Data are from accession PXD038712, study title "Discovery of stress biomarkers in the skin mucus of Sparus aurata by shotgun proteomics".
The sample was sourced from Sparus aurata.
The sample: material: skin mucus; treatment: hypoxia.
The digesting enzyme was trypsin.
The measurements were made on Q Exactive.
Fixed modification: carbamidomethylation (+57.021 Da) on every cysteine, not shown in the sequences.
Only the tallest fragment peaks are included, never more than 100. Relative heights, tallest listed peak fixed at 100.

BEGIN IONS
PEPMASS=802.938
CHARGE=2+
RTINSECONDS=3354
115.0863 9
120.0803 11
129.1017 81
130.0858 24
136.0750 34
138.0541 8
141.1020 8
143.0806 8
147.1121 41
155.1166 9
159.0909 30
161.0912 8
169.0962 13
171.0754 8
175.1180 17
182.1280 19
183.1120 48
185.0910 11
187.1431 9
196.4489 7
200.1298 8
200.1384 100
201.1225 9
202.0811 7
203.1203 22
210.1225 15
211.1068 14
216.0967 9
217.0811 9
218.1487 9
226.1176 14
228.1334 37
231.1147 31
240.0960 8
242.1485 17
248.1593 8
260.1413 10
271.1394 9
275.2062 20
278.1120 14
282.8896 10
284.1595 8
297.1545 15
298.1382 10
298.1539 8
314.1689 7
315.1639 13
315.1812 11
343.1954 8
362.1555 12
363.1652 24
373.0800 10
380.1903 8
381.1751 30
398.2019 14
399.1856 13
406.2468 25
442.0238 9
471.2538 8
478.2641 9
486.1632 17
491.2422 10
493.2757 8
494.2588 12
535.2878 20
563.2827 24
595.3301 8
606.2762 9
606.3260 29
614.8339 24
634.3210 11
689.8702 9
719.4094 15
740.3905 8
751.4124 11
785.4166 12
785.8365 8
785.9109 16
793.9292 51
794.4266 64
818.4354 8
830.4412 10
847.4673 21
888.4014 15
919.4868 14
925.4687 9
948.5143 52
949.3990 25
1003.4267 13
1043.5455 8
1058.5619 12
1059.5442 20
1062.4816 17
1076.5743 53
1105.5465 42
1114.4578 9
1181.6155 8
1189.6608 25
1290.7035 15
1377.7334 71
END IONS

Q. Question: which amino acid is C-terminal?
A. K = lysine.

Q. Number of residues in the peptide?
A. Length: 14 residues.

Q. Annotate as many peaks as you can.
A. 129.1017 y1-H2O, 130.0858 y1-NH3, 147.1121 y1, 200.1384 a2, 210.1225 b2-H2O, 211.1068 b2-NH3, 228.1334 b2, 242.1485 internal LQ, 260.1413 internal MK, 275.2062 y2, 297.1545 b3-H2O, 298.1382 b3-NH3, 314.1689 internal LAE, 315.1639 b3, 343.1954 internal TLQ, 398.2019 b4-H2O, 399.1856 b4-NH3, 406.2468 y3, 471.2538 internal LQTQ, 535.2878 y4, 595.3301 y10^2+, 606.3260 y5, 719.4094 y6, 740.3905 b7-H2O, 793.9292 parent-H2O^2+, 794.4266 parent-NH3^2+, 830.4412 y7-NH3, 847.4673 y7, 948.5143 y8, 1058.5619 y9-H2O, 1059.5442 y9-NH3, 1076.5743 y9, 1181.6155 b11-H2O, 1189.6608 y10, 1290.7035 y11, 1377.7334 y12

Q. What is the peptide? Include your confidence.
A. QVSTLQTQLAEMKK (99%)

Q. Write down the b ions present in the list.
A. b2 and b3.